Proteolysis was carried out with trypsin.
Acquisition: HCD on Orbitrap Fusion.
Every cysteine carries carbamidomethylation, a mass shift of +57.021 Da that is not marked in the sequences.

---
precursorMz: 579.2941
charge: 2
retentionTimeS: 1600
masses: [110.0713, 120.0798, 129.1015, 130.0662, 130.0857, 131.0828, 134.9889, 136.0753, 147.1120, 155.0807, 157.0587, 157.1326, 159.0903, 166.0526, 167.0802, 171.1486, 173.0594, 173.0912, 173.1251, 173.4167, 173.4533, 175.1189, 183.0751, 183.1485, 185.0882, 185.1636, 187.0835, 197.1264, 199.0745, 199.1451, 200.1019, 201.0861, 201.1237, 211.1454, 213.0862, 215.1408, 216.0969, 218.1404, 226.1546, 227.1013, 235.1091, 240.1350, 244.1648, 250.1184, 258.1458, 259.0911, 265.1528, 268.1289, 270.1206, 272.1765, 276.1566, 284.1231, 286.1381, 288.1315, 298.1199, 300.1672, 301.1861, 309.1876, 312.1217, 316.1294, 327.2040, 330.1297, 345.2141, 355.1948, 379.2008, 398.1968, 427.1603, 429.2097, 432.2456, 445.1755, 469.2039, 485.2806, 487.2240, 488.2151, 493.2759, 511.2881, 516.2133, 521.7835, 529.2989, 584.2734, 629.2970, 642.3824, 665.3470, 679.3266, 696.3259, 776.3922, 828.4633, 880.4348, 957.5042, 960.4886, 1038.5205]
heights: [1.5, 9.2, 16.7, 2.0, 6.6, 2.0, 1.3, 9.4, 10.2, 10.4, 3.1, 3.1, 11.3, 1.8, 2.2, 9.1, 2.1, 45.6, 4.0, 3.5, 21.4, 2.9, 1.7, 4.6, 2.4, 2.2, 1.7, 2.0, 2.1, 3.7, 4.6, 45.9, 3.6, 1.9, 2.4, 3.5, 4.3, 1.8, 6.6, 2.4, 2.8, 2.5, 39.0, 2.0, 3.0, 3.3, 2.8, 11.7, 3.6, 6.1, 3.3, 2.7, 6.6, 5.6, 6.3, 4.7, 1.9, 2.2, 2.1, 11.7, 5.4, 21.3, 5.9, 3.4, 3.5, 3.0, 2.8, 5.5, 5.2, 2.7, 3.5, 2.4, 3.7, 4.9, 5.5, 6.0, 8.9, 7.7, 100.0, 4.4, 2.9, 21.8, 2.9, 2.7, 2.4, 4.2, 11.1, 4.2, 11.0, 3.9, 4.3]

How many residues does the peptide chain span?
Its length is 10 residues.

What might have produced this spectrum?
AEEWIPSTPK, high

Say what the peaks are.
y1-H2O+ 129.1015, y1-NH3+ 130.0857, y1+ 147.1120, Imm-W 159.0903, a2+ 173.0912, b2-H2O+ 183.0751, IP-CO internal 183.1485, b2+ 201.0861, IP internal 211.1454, y2-H2O+ 226.1546, y2+ 244.1648, EE internal 259.0911, y5++ 265.1528, PST-H2O internal 268.1289, PST internal 286.1381, EW-H2O internal 298.1199, b3-H2O+ 312.1217, EW internal 316.1294, y3-H2O+ 327.2040, b3+ 330.1297, y3+ 345.2141, EEW-H2O internal 427.1603, y4+ 432.2456, EEW internal 445.1755, a4+ 488.2151, y5-H2O+ 511.2881, b4+ 516.2133, y5+ 529.2989, b5+ 629.2970, y6+ 642.3824, y7+ 828.4633, y8+ 957.5042

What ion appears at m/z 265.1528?
m/z 265.1528 is identified as y5++, representing the last 5 residues (PSTPK), charge 2+.

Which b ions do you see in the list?
b2, b3, b4 and b5.

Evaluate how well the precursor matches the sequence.
Calculated m/z: 579.2955; error: -2.4 ppm.

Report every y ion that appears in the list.
y1, y2, y3, y4, y5, y6, y7 and y8.